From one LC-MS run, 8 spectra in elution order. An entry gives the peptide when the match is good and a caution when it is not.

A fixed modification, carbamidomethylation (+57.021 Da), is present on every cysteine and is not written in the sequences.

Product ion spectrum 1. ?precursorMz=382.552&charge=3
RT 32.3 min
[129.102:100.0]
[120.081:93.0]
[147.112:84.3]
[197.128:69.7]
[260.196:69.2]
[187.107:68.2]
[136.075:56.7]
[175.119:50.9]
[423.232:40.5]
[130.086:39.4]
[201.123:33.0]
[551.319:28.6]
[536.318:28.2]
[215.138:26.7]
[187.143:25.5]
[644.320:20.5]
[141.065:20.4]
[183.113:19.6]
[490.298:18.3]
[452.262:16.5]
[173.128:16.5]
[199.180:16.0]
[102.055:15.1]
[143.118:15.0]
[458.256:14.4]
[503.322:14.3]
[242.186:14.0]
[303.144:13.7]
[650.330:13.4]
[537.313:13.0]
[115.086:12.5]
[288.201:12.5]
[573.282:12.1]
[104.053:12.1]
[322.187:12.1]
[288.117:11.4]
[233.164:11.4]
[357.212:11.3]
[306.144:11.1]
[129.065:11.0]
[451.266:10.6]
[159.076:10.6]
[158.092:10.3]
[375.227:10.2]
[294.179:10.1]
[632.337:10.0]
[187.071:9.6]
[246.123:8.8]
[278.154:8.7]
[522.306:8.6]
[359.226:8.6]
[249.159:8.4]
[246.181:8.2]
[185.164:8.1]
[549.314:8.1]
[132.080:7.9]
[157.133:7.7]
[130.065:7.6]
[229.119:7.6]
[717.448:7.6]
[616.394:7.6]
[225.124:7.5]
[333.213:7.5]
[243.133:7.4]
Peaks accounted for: 147.112 = y1, 260.196 = y2, 375.227 = y3, 503.322 = y4, 616.394 = y5, 717.448 = y6, 359.226 = y6^2, 452.262 = y8^2, 243.133 = b2, 129.102 = y1-18, 130.086 = y1-17, 242.186 = y2-18, 357.212 = y3-18, 225.124 = b2-18, 102.055 = a1, 215.138 = a2, 288.117 = internal AN(deam)T, 458.256 = internal N(deam)TIK
Potential peptides: {"ELAN(deam)TIKN(deam)IK": "95%"}

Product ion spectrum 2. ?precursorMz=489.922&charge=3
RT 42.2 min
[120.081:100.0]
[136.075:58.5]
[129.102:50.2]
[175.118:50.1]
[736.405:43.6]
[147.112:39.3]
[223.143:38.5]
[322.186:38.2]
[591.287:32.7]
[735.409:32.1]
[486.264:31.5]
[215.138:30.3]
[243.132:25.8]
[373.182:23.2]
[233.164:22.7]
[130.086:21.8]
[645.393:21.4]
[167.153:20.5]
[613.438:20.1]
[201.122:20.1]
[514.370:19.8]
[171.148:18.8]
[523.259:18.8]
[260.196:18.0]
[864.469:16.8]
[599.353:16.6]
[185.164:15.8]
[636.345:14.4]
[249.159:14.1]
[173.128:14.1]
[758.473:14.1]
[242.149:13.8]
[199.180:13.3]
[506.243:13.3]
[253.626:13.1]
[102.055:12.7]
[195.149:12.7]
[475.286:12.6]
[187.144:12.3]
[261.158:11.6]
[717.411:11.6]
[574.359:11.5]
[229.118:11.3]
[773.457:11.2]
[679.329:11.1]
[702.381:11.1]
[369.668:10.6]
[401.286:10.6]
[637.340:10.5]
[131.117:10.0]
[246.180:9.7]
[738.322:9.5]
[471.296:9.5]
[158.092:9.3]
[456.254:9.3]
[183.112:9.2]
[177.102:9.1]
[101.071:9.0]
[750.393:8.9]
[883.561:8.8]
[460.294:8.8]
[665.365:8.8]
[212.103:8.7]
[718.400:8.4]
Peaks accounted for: 175.118 = y1, 322.186 = y2, 591.287 = y5, 242.149 = b2, 679.329 = b5, 158.092 = y1-17, 101.071 = a1, 120.081 = F immonium
Potential peptides: {"QIHWNVVGPN(deam)FR": "40%"}

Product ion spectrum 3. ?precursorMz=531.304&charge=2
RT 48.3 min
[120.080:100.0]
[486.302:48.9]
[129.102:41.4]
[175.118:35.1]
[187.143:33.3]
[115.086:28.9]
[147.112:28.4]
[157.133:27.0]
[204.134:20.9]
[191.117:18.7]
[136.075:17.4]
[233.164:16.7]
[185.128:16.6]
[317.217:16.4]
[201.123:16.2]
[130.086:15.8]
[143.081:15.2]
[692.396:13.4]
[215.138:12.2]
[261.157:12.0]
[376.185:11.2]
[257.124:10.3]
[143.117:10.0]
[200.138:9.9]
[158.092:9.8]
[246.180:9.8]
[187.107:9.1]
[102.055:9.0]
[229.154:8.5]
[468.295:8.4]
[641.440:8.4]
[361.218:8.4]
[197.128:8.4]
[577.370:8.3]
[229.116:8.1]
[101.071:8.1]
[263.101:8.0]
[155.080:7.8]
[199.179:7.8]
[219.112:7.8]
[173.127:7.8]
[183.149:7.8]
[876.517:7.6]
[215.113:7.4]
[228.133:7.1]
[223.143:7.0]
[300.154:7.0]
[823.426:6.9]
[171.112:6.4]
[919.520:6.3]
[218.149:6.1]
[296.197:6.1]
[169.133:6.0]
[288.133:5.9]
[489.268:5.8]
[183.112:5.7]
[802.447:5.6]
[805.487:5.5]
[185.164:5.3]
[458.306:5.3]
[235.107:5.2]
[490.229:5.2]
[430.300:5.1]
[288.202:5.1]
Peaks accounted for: 147.112 = y1, 204.134 = y2, 317.217 = y3, 430.300 = y4, 577.370 = y5, 692.396 = y6, 805.487 = y7, 919.520 = y8, 143.081 = b2, 257.124 = b3, 129.102 = y1-18, 130.086 = y1-17, 187.107 = y2-17, 115.086 = a2, 376.185 = internal LN(deam)F, 489.268 = internal LN(deam)FI, 490.229 = internal NLN(deam)F, 120.080 = F immonium
Potential peptides: {"AANLN(deam)FIIGK": "99%"}
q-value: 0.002

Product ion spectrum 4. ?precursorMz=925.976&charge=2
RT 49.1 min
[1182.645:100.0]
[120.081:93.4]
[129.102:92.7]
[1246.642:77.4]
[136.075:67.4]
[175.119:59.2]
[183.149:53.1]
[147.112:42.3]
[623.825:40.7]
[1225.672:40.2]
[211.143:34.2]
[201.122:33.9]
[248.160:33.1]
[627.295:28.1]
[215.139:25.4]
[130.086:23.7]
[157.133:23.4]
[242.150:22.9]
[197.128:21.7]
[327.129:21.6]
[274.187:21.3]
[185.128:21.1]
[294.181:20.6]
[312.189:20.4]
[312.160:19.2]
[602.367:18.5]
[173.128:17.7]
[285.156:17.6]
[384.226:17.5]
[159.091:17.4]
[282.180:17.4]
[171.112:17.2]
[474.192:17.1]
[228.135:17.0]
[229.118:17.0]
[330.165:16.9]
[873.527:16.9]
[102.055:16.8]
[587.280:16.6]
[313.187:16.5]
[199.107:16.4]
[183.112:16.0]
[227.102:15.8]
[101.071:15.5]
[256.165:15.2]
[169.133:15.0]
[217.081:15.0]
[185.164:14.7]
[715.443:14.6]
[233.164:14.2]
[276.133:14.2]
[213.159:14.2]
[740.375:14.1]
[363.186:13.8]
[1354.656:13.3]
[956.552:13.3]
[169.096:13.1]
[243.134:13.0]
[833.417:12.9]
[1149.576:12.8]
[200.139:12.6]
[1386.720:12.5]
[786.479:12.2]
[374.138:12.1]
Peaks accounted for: 147.112 = y1, 248.160 = y2, 363.186 = y3, 627.295 = y5, 740.375 = y6, 833.417 = y14^2, 185.128 = b2, 282.180 = b3, 129.102 = y1-18, 130.086 = y1-17, 157.133 = a2, 101.071 = Q immonium, 136.075 = Y immonium, 159.091 = W immonium
Potential peptides: {"ALPLTAN(deam)QNWLTYDTK at M+1": "35%", "ALPLTANQN(deam)WLTYDTK at M+1": "15%", "ALPLTANQ(deam)NWLTYDTK at M+1": "10%", "ALPLTANQNWLTYDTK at M+2": "5%"}

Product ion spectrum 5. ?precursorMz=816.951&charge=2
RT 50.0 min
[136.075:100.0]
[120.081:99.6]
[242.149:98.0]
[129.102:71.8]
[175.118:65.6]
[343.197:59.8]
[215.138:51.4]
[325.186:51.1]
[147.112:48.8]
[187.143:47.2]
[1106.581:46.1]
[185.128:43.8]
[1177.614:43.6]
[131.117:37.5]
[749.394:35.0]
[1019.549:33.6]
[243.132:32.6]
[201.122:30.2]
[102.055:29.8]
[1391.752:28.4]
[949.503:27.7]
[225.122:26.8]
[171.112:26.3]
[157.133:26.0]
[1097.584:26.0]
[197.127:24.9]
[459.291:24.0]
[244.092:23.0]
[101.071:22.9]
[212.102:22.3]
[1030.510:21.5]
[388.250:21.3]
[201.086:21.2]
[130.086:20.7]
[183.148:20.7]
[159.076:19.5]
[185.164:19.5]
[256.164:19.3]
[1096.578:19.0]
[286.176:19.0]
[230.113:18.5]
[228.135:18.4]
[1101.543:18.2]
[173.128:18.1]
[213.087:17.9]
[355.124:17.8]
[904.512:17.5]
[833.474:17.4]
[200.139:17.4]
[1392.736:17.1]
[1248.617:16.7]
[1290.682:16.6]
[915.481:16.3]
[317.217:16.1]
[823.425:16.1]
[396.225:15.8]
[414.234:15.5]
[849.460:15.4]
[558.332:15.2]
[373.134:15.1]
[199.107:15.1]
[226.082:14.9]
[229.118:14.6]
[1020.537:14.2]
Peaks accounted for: 147.112 = y1, 317.217 = y3, 388.250 = y4, 459.291 = y5, 904.512 = y9, 1019.549 = y10, 1106.581 = y11, 1177.614 = y12, 1391.752 = y14, 242.149 = b2, 343.197 = b3, 129.102 = y1-18, 130.086 = y1-17, 225.122 = b2-17, 325.186 = b3-18, 256.164 = internal IAA, 286.176 = internal TLA, 414.234 = internal QTLA, 101.071 = Q immonium, 120.081 = F immonium
Potential peptides: {"IQTLASN(deam)AFNIAAAVK": "98%"}
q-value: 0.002

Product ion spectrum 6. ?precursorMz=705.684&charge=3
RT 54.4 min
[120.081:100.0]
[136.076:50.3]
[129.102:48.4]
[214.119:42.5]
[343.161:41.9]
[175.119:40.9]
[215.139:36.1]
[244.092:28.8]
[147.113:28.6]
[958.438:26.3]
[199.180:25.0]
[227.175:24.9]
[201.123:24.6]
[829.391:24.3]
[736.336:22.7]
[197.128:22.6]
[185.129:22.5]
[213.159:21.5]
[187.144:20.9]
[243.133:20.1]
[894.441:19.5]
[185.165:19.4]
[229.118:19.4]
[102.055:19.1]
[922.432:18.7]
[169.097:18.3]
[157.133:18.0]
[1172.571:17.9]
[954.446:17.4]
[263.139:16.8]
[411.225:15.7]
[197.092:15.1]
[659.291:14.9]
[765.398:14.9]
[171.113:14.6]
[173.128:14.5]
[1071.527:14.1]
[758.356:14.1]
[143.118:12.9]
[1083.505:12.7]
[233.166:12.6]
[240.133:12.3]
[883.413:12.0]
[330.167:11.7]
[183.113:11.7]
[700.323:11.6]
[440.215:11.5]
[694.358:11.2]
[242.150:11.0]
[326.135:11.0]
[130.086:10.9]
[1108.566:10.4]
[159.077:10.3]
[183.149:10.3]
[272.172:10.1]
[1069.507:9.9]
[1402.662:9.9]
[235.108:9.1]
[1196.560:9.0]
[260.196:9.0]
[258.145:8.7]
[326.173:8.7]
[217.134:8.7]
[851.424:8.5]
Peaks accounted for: 175.119 = y1, 659.291 = y5, 758.356 = y6, 829.391 = y7, 958.438 = y8, 1071.527 = y9, 1172.571 = y10, 1402.662 = y12, 214.119 = b2, 343.161 = b3, 694.358 = y6-64, 765.398 = y7-64, 894.441 = y8-64, 1108.566 = y10-64, 197.092 = b2-17, 326.135 = b3-17, 240.133 = internal IGS-18, 258.145 = internal IGS, 102.055 = E immonium
Potential peptides: {"VNQ(deam)IGSLTETLEAVEM(ox)AHR": "98%"}
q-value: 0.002

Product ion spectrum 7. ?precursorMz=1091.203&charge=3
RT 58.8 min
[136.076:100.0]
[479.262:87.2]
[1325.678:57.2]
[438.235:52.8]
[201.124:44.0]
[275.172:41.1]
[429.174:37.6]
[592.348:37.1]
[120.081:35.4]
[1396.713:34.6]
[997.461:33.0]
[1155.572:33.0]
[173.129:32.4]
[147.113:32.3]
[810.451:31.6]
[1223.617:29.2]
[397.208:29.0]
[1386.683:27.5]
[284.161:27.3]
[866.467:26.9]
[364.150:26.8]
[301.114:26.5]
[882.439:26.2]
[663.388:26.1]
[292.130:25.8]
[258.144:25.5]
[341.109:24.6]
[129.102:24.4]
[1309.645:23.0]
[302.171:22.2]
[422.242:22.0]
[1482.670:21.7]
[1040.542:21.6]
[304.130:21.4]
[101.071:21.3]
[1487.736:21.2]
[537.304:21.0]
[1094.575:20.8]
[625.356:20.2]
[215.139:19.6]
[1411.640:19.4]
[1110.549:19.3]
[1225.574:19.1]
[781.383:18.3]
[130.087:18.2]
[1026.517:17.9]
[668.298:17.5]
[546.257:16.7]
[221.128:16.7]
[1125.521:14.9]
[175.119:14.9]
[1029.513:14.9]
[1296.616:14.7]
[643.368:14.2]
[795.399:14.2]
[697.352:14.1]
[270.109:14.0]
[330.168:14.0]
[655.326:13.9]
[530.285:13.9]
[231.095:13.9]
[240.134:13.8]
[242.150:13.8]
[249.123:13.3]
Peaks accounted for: 147.113 = y1, 275.172 = y2, 422.242 = y3, 479.262 = y4, 240.134 = y4^2, 592.348 = y5, 663.388 = y6, 810.451 = y7, 1040.542 = y9, 1155.572 = y10, 1325.678 = y12, 1396.713 = y13, 301.114 = b4, 429.174 = b5, 668.298 = b8, 781.383 = b9, 1125.521 = b12, 1309.645 = b14, 129.102 = y1-18, 130.087 = y1-17, 258.144 = y2-17, 242.150 = internal IAG, 292.130 = internal AYG, 330.168 = internal LDT, 101.071 = Q immonium, 120.081 = F immonium, 136.076 = Y immonium
Potential peptides: {"GDGAQPAALNTELAYGTEIAGLDTEFALGFQK at M+3": "95%"}

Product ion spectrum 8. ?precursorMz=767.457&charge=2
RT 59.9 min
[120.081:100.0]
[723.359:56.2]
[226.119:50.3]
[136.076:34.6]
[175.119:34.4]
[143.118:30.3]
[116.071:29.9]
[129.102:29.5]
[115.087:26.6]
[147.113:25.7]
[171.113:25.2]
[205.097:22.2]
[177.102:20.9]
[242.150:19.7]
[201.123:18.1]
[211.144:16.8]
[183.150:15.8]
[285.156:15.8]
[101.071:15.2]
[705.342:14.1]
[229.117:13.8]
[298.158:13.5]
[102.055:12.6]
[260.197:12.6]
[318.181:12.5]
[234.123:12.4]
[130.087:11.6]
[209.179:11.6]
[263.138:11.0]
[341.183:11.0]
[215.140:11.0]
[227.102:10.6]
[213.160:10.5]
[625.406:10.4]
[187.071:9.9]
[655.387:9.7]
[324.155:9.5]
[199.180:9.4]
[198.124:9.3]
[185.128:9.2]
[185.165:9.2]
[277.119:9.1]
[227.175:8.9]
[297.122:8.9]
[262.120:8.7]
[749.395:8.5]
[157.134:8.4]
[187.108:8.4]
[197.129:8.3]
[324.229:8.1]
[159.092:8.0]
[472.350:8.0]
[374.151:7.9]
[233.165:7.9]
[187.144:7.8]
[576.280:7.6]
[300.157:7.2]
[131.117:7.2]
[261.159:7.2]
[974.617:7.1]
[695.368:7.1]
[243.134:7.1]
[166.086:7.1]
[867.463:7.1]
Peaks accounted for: 147.113 = y1, 260.197 = y2, 472.350 = y4, 171.113 = b2, 285.156 = b3, 129.102 = y1-18, 130.087 = y1-17, 143.118 = a2, 101.071 = Q immonium, 102.055 = E immonium, 120.081 = F immonium
Potential peptides: {"AVNFQEFLILVIK": "85%"}

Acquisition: The sample: organism: Homo sapiens; material: dental calculus; extract: EDTA demineralization, FASP tryptic digest. The enzyme used for digestion was trypsin. Note that the instrument was Q Exactive HF.